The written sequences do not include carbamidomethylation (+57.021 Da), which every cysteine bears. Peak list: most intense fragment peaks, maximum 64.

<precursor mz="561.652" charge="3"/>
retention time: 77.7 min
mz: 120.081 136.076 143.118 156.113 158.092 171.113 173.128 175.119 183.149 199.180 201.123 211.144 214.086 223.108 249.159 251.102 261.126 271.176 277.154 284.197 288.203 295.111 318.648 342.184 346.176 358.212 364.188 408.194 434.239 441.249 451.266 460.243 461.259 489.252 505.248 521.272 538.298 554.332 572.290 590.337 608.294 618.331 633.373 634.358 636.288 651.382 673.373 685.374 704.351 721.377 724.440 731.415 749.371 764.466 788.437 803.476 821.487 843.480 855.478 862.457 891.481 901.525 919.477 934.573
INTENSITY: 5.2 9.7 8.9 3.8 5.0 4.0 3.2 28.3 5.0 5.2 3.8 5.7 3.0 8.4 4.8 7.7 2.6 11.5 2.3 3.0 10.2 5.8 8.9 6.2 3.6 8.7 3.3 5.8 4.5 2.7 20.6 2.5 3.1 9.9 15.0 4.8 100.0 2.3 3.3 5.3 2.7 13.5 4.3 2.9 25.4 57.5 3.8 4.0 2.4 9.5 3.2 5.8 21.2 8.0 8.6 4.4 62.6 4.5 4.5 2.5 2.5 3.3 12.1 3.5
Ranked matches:
* MPLFM(ox)LLGLLSYLR (prob. 0.90)
* M(ox)PLFMLLGLLSYLR (prob. 0.05)
Localization is not certain.
Molecular formula: C80H131N17O18S2
From protein: Lipoprotein (VSAL_I2040, B6EHR3)
Location: 420-433
Stretches of unproven order: M1-L3
Assigned peaks for the first candidate:
- F immonium, 120.081
- Y immonium, 136.076
- int(LG-CO), 143.118
- y1-NH3, 158.092
- int(LG), 171.113
- int(LS-CO), 173.128
- y1, 175.119
- int(PL-CO), 183.149
- int(LS), 201.123
- int(PL), 211.144
- int(SY-CO), 223.108
- int(YL-CO), 249.159
- int(SY), 251.102
- int(M(ox)L), 261.126
- y2-NH3, 271.176
- int(YL), 277.154
- int(LLG), 284.197
- y2, 288.203
- int(FM(ox)), 295.111
- b3, 342.184
- int(LSY-H2O), 346.176
- int(PLF), 358.212
- int(LSY), 364.188
- int(LFM(ox)), 408.194
- y3-NH3, 434.239
- y3, 451.266
- a4, 461.259
- b4, 489.252
- int(PLFM(ox)), 505.248
- y4-NH3, 521.272
- y4, 538.298
- b5-CH4SO, 572.290
- a5, 608.294
- int(PLFM(ox)L), 618.331
- y5-H2O, 633.373
- y5-NH3, 634.358
- b5, 636.288
- y5, 651.382
- b6-CH4SO, 685.374
- a6, 721.377
- int(PLFM(ox)LL), 731.415
- b6, 749.371
- y6, 764.466
- y7-H2O, 803.476
- y7, 821.487
- b8-CH4SO, 855.478
- b7, 862.457
- a8, 891.481
- b8, 919.477
- y8, 934.573

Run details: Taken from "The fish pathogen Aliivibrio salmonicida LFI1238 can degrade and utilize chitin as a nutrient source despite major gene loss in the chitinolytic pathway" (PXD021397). The biological material was derived from Aliivibrio salmonicida LFI1238. Recorded for this sample: strain: LFI1238; medium: minimal medium with 1% beta-chitin as sole carbon source; time: mid-exponential phase. The digestion used trypsin. Setup: Q Exactive, HCD.